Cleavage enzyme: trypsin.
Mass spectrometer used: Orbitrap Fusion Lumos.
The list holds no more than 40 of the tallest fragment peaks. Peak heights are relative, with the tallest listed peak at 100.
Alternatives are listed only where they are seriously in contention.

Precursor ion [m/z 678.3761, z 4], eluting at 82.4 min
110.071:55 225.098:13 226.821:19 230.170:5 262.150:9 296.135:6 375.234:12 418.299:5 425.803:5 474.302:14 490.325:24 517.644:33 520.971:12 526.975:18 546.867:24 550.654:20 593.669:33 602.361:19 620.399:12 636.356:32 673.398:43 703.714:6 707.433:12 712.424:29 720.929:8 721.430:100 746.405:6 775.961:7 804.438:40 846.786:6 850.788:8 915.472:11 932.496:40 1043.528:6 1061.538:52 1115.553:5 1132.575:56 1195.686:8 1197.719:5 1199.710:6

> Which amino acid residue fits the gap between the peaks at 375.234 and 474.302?
Gap 99.068: valine (V), residue mass 99.068.

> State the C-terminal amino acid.
Arginine (R).

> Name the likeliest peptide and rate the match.
- [TMTpro]-LK[TMTpro]ELFDSHAEQMAQVISR | 99%

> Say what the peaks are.
b7^2 721.430, y10 1132.575, immonium H 110.071, y9 1061.538, y6 673.398, y8 932.496, y7 804.438, b10^3 593.669, b11^3 636.356, b7-H2O^2 712.424, b4^2 546.867, b3^2 490.325, b9^3 550.654, y5 602.361, b8^3 526.975, y4 474.302, internal-SH 225.098, b5^2 620.399, y3 375.234, y8-NH3 915.472, y2 262.150, b14^3 746.405, b13^3 703.714, internal-SHA 296.135, y9-H2O 1043.528, b2^2 425.803, b1 418.299, y10-NH3 1115.553